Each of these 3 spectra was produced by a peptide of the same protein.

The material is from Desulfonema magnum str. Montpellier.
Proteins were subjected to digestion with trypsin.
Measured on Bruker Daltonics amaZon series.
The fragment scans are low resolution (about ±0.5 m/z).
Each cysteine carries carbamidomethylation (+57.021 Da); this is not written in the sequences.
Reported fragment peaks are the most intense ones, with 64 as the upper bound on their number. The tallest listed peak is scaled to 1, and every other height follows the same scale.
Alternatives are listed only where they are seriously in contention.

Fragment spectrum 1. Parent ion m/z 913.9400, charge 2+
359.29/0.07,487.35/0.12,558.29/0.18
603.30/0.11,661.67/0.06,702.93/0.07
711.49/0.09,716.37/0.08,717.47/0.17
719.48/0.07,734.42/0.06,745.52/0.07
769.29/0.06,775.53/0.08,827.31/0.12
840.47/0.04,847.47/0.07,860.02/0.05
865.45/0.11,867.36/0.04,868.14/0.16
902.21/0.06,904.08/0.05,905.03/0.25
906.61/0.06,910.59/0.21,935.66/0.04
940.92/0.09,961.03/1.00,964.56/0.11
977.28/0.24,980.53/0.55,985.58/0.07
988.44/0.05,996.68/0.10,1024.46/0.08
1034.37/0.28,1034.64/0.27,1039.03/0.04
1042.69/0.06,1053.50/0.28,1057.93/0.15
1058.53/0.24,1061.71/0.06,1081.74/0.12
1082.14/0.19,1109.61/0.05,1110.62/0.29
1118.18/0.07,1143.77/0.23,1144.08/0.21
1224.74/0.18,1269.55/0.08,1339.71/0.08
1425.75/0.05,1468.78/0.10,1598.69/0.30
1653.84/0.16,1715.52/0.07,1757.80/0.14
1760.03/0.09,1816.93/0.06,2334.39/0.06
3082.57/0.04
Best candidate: VEMGWIMDFCAQALR 0.99
Explained peaks: 359.29 = y3, 487.35 = y4, 558.29 = y5, 603.30 = b5, 716.37 = b6, 734.42 = y12²⁺, 847.47 = b7, 865.45 = y7, 905.03 = prec-H2O²⁺, 980.53 = y8, 1109.61 = b9, 1224.74 = y10, 1269.55 = b10, 1468.78 = b12, 1598.69 = y13

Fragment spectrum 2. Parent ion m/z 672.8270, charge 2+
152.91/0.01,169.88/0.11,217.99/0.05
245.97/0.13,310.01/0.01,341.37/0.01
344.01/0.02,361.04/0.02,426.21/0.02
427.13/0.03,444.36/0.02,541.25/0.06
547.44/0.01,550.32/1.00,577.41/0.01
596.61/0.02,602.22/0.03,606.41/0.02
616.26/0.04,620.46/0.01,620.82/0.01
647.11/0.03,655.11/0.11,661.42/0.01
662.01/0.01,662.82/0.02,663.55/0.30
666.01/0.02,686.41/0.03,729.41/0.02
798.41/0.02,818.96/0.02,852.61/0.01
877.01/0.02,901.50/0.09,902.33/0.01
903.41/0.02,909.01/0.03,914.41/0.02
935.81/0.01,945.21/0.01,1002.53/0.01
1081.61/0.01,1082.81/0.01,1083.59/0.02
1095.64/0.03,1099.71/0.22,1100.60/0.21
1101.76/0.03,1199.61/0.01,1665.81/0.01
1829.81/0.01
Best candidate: NMPTPEQWVDK 0.99
Explained peaks: 217.99 = a2, 245.97 = b2, 427.13 = b4-NH3, 444.36 = b4, 541.25 = b5, 547.44 = y4, 550.32 = y9²⁺, 616.26 = y10²⁺, 663.55 = prec-H2O²⁺, 798.41 = b7, 901.50 = y7, 902.33 = y7 isotope, 1083.59 = b9, 1099.71 = y9

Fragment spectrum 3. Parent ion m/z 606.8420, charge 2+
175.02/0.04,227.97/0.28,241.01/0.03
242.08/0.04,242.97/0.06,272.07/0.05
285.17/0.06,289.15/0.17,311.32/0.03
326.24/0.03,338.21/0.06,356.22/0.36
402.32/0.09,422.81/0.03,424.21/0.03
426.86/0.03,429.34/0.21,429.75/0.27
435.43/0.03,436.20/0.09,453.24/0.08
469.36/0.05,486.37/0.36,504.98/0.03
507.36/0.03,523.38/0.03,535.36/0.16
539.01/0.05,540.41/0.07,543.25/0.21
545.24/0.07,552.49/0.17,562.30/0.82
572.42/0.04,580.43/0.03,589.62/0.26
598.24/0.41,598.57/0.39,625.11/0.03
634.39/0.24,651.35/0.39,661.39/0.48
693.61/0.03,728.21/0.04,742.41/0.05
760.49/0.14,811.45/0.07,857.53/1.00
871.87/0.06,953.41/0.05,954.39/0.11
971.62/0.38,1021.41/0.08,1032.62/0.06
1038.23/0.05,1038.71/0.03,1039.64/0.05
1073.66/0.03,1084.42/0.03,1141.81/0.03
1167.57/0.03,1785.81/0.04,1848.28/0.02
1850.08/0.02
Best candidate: AGINPVVCINR 0.99
Explained peaks: 175.02 = y1, 242.08 = b3, 289.15 = y2, 338.21 = b4-H2O, 356.22 = b4, 402.32 = y3, 429.34 = y7²⁺, 435.43 = b5-H2O, 436.20 = b5-NH3, 453.24 = b5, 486.37 = y8²⁺, 535.36 = b6-NH3, 543.25 = y9²⁺, 545.24 = y4-NH3, 552.49 = b6, 562.30 = y4, 598.24 = prec-H2O²⁺, 634.39 = b7-NH3, 651.35 = b7, 661.39 = y5, 742.41 = y6-H2O, 760.49 = y6, 811.45 = b8, 857.53 = y7, 971.62 = y8, 1038.71 = b10

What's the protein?
Formate-tetrahydrofolate ligase (fhs, A0A975BTN9).

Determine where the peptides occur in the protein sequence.
NMPTPEQWVDK (20-30), VEMGWIMDFCAQALR (183-197), AGINPVVCINR (400-410).

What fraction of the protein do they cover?
37 of 587 amino acid residues (6%).